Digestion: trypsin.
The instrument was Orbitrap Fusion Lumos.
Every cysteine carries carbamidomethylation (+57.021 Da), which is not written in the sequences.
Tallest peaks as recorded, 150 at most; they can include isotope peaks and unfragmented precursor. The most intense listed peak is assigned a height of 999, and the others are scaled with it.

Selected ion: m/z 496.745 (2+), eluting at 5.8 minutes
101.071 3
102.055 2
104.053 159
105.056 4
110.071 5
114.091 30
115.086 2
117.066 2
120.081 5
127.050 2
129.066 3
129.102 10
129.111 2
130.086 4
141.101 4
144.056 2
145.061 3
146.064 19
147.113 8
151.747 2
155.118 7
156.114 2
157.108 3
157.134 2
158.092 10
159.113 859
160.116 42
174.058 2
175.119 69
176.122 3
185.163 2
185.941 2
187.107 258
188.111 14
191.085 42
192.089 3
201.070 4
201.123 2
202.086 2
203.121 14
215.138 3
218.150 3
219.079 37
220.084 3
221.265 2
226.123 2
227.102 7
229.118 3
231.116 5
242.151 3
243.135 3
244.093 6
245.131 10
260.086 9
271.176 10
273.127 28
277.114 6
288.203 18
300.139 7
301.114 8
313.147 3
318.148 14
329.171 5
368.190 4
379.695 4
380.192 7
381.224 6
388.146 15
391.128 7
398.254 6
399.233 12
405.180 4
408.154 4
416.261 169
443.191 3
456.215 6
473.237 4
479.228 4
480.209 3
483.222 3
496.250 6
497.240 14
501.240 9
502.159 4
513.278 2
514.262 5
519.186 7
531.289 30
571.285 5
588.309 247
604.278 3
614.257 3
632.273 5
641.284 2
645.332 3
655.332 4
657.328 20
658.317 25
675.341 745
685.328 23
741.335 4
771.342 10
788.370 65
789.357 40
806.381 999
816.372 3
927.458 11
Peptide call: SVMSGDQLR, high, 99%
Elemental formula: C39H69N13O15S; Explained intensity: 92%; Residues whose order the peaks leave open: S1-V2
Identified fragments: y1 (175.12) | y2 (288.20) | y3 (416.26) | y4 (531.29) | y5 (588.31) | y6 (675.34) | y7 (806.38) | b2 (187.11) | b3 (318.15) | b4 (405.18) | y1-H2O (157.11) | y1-NH3 (158.09) | y2-NH3 (271.18) | y3-NH3 (399.23) | y4-H2O (513.28) | y4-NH3 (514.26) | y5-NH3 (571.29) | y6-H2O (657.33) | y6-NH3 (658.32) | y6-H2O^2 (329.17) | y7-H2O (788.37) | y7-NH3 (789.36) | b3-H2O (300.14) | a2 (159.11) | internal SG-CO (117.07) | internal SG-H2O (127.05) | internal SG (145.06) | internal MS-CO (191.09) | internal MS-H2O (201.07) | internal VM-CO (203.12) | internal MS (219.08) | internal VM (231.12) | internal QL (242.15) | internal DQ (244.09) | internal SGD (260.09) | internal GDQ (301.11) | internal SGDQ (388.15) | internal MSGD (391.13) | imm. Q (101.07) | imm. M (104.05) | imm. M isotope (105.06) | a2 isotope (160.12) | y1 isotope (176.12) | b2 isotope (188.11) | internal MS-CO isotope (192.09) | internal MS isotope (220.08)